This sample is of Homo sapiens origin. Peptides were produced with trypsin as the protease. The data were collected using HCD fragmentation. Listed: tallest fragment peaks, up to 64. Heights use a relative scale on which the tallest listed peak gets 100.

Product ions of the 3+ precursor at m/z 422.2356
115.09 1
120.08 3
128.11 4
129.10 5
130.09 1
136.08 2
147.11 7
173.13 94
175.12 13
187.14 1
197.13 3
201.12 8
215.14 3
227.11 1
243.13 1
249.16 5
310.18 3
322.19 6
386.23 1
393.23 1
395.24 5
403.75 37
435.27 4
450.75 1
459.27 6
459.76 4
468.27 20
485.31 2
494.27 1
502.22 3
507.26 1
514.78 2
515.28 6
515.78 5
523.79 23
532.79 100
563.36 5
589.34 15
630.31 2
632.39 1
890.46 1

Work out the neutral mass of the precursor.
1263.685 Da, i.e. (m/z − 1.00728) × 3.

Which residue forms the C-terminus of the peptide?
Arginine, i.e. R.

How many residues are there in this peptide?
Number of residues: 10.

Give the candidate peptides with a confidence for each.
- SLEESRKIFR (confidence 99%)

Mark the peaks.
175.12 -> y1+, 322.19 -> y2+, 435.27 -> y3+, 563.36 -> y4+, 403.75 -> y6++, 468.27 -> y7++, 532.79 -> y8++, 589.34 -> y9++, 393.23 -> y9+++, 201.12 -> b2+, 395.24 -> y6-NH3++, 459.27 -> y7-H2O++, 459.76 -> y7-NH3++, 523.79 -> y8-H2O++, 173.13 -> a2+, 215.14 -> int. LE-CO, 243.13 -> int. LE, 502.22 -> int. EESR, 120.08 -> immonium F